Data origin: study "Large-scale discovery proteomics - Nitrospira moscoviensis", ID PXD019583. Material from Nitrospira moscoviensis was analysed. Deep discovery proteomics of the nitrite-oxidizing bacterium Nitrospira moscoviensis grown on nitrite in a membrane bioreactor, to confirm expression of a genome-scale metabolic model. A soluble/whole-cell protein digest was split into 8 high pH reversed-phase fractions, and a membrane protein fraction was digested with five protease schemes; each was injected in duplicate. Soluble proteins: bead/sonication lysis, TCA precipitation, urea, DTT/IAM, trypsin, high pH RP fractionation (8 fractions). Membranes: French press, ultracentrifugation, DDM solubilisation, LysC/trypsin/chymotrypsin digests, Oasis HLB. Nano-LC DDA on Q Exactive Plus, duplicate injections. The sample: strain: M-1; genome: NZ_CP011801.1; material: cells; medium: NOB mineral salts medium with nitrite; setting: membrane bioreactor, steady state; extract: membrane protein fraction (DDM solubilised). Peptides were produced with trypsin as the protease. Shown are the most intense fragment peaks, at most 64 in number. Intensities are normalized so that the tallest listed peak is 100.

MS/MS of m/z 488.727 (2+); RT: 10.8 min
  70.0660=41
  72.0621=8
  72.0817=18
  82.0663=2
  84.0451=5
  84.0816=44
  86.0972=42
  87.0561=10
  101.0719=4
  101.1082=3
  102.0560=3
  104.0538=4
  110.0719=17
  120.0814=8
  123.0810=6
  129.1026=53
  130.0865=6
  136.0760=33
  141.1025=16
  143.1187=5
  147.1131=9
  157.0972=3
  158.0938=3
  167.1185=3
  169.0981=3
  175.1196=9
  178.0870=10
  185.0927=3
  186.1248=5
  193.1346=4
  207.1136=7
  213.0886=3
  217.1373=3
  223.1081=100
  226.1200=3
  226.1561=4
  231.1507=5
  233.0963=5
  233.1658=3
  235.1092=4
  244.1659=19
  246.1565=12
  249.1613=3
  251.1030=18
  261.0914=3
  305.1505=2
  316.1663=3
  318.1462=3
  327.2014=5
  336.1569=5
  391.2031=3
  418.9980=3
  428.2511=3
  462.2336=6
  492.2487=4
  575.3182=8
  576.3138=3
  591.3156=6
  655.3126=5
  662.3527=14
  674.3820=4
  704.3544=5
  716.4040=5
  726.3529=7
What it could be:
#1 SYAYTM[Oxidation]PK: high, 99%
Modifications: oxidation on M6 | Formula: C44H65N9O14S | Calculated mass: 975.4372 Da | Bond coverage: 6 of 7 | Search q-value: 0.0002 | Protein match: Large ribosomal subunit protein uL4 (rplD, A0A0K2G9L7) | Taxon: Nitrospira moscoviensis | Residues the ladder does not order: S1-Y2
Fragment assignments:
  147.1131 y1 +K
  244.1659 y2 +P
  391.2031 y3 +M[Oxidation]
  492.2487 y4 +T
  655.3126 y5 +Y
  726.3529 y6 +A
  251.1030 b2 +SY
  129.1026 y1-H2O
  130.0865 y1-NH3
  226.1561 y2-H2O
  327.2014 y3-CH4SO
  428.2511 y4-CH4SO
  591.3156 y5-CH4SO
  662.3527 y6-CH4SO
  223.1081 a2
  318.1462 int(AYT-H2O)
  336.1569 int(AYT)
  70.0660 immonium P
  84.0816 immonium K-NH3
  101.1082 immonium K
  104.0538 immonium M
  136.0760 immonium Y